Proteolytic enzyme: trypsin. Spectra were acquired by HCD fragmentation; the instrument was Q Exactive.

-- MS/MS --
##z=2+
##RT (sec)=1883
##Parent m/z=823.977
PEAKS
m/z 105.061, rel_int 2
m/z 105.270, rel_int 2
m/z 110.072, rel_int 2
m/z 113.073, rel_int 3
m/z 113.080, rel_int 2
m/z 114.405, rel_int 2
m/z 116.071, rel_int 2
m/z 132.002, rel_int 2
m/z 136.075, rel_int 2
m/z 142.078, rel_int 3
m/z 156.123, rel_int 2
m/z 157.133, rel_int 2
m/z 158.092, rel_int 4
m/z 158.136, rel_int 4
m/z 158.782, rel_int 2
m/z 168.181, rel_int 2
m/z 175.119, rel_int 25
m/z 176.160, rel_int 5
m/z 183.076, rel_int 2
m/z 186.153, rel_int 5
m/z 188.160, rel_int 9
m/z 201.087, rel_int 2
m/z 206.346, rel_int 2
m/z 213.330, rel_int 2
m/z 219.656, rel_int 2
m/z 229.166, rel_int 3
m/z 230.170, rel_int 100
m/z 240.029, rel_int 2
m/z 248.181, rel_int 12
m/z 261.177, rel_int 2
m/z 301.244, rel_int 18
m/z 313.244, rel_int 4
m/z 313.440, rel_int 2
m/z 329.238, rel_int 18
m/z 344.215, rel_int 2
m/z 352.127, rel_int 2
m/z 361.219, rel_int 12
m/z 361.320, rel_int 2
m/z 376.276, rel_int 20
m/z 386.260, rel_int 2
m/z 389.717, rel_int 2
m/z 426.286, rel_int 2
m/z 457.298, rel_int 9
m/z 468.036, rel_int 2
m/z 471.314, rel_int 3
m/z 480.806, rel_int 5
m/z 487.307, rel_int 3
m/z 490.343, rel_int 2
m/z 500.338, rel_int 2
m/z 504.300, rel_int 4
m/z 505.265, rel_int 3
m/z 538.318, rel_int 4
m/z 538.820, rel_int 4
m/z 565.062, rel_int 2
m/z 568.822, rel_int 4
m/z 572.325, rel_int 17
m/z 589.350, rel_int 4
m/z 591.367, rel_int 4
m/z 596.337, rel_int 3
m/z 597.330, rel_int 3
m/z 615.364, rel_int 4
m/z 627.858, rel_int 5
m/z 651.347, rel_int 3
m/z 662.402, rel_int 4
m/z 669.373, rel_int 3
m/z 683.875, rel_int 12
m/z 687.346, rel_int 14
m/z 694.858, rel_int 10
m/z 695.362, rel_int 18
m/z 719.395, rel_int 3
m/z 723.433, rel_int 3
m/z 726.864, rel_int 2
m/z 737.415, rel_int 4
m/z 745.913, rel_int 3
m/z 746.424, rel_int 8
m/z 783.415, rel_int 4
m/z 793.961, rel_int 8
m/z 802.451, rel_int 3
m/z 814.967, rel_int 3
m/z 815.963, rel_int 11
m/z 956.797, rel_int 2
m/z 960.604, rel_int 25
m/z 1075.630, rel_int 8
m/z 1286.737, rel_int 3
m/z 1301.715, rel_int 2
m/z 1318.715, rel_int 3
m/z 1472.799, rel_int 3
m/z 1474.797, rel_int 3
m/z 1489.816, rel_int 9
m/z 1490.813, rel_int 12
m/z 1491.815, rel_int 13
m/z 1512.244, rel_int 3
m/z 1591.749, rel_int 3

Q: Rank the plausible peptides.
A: (tmt)-VQDDIK(tmt)ESVR 95%

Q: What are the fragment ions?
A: y1-NH3 at 158.092; y1 at 175.119; cleaved tag at 230.170; a1 at 301.244; b1 at 329.238; y3 at 361.219; b2 at 457.298; y6²⁺ at 480.806; y7²⁺ at 538.318; y7²⁺ iso1 at 538.820; b3 at 572.325; y9-NH3²⁺ at 651.347; b4 at 687.346; b5-NH3 at 783.415; prec-H2O²⁺ at 814.967; y6 at 960.604; y7 at 1075.630; b7 at 1286.737; y9 at 1318.715

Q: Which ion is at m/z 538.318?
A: The ion at m/z 538.318 is y7²⁺, corresponding to the last 7 residues (DIKESVR), charge 2+.